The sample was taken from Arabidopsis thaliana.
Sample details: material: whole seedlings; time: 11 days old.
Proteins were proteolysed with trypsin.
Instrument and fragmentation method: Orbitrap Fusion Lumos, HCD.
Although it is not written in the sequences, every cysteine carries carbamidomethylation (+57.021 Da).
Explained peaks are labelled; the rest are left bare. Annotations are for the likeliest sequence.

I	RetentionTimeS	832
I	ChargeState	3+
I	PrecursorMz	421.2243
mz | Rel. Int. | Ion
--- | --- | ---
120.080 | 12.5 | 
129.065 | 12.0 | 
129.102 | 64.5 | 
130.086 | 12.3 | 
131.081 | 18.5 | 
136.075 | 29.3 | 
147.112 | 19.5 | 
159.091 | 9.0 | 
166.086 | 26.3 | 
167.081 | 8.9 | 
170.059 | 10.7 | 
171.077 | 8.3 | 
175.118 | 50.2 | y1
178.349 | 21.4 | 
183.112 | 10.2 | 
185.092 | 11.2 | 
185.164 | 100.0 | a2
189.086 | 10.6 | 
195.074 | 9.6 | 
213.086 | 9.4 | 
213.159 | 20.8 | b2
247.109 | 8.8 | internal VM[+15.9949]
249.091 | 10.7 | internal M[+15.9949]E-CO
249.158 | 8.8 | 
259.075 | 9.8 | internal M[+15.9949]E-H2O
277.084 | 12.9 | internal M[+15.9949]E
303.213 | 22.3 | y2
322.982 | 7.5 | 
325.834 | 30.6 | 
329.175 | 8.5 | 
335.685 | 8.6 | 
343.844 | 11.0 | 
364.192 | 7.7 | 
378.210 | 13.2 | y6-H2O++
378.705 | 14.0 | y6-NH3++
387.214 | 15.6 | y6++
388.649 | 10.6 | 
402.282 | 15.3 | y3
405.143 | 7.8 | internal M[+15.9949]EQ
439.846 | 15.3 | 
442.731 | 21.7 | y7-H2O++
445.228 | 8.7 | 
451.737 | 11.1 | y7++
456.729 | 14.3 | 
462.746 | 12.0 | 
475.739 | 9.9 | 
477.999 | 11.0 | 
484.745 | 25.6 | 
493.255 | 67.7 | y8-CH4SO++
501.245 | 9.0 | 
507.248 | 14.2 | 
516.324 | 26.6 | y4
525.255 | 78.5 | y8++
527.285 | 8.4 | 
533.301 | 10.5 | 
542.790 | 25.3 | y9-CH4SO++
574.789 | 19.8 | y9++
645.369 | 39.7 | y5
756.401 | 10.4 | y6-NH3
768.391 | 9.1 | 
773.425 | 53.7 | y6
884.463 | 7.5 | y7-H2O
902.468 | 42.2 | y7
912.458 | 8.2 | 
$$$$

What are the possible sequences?
LVM[+15.9949]EQENVKR
Confidence: 0.99

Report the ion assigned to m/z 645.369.
m/z: 645.369 | Ion: y5 | Description: the last 5 residues (ENVKR), charge 1+

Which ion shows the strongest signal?
The annotation at m/z 185.164 is a2, which stands for the first 2 residues (LV), charge 1+, minus CO.

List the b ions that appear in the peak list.
b2.

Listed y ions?
y1, y2, y3, y4, y5, y6, y7, y8 and y9.